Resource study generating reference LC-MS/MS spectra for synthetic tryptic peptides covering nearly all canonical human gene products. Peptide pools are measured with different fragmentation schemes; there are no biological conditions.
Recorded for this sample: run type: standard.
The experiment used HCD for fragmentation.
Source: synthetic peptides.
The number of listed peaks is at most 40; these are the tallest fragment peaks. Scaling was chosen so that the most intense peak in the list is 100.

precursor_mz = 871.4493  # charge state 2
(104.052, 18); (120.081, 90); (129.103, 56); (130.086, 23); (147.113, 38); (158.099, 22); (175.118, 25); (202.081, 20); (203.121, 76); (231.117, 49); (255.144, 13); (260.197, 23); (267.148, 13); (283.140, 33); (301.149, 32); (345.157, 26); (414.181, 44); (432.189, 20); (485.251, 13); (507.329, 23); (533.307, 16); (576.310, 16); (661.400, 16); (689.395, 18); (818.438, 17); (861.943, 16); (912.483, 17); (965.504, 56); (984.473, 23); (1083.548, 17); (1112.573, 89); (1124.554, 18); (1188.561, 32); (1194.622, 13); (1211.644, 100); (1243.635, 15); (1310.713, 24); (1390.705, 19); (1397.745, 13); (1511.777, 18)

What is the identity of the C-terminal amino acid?
Lysine, symbol K.

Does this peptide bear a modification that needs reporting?
Modifications to report: none.

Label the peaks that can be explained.
m/z 104.052: immonium M
m/z 120.081: immonium F
m/z 129.103: y1-18
m/z 130.086: y1-17
m/z 147.113: y1
m/z 202.081: internal NS
m/z 203.121: a2
m/z 231.117: b2
m/z 301.149: y3-18
m/z 345.157: b3
m/z 414.181: b4-18
m/z 432.189: b4
m/z 576.310: y5
m/z 689.395: y6
m/z 818.438: y7
m/z 965.504: y8
m/z 1112.573: y9
m/z 1194.622: y10-17
m/z 1211.644: y10
m/z 1310.713: y11
m/z 1397.745: y12
m/z 1511.777: y13

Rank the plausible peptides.
MVNSVVFFEITRDGK
Posterior probability: 99%

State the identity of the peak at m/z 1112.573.
Ion y9 is the peak at m/z 1112.573: the last 9 residues (FFEITRDGK), charge 1+.